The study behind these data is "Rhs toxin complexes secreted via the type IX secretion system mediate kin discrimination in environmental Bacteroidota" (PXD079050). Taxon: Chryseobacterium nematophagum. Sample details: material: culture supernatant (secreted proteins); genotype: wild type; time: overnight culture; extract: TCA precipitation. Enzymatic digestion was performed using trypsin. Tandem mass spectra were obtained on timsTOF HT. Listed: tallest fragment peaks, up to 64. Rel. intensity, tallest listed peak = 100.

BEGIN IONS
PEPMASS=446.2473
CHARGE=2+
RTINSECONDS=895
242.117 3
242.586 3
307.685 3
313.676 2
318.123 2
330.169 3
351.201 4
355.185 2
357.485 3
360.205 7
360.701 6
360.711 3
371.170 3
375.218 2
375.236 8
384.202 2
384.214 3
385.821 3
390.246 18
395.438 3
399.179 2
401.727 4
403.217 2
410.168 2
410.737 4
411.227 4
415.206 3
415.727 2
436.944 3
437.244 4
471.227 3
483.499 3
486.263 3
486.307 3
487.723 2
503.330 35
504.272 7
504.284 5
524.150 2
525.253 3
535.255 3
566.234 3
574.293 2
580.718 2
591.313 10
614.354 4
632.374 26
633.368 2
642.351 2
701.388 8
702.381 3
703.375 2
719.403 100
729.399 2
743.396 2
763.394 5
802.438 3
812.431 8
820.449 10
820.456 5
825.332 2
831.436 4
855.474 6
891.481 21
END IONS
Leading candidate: ATSEISRK (99%)
Modifications: none | Share of listed intensity explained: 58% | Bond coverage: 5 of 7 | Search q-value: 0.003 | Protein: T9SS C-terminal target domain-containing protein (D1632_13485, A0A3M7L789) | Peptide ends: one end was not made by the enzyme | Residues whose order the peaks leave open: S6-K8
Explained peaks:
mz,ion
242.12,b3-18
307.69,y5-18^2+
351.20,y6-18^2+
360.21,y6^2+
390.25,y3
401.73,y7-18^2+
410.74,y7^2+
437.24,parent-18^2+
486.26,EISR internal
486.31,y4-17
503.33,y4
614.35,y5-18
632.37,y5
701.39,y6-18
702.38,y6-17
719.40,y6
802.44,y7-18
820.45,y7